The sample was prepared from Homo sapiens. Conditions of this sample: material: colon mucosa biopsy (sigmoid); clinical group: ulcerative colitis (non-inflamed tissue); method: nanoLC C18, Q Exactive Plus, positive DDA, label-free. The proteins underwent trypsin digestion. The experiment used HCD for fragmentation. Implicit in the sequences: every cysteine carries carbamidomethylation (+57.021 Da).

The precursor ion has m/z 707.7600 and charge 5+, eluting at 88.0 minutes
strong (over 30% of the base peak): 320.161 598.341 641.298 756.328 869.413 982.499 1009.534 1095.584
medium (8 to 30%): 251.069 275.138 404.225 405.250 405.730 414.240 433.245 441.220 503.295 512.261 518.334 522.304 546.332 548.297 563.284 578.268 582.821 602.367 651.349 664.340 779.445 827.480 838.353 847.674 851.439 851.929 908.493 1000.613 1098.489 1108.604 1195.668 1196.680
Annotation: [(522.304, "y4"), (651.349, "y5"), (779.445, "y6"), (838.353, "b8"), (908.493, "y7"), (1009.534, "y8"), (1108.604, "y9")]
Best candidate: MPSHQGAEQQQQQHHVFISQVVTEKEFLSR at M+1
ID confidence: low, 55%
Lower-ranked matches: -
Observed mass: 3533.764 Da (M+1 peak)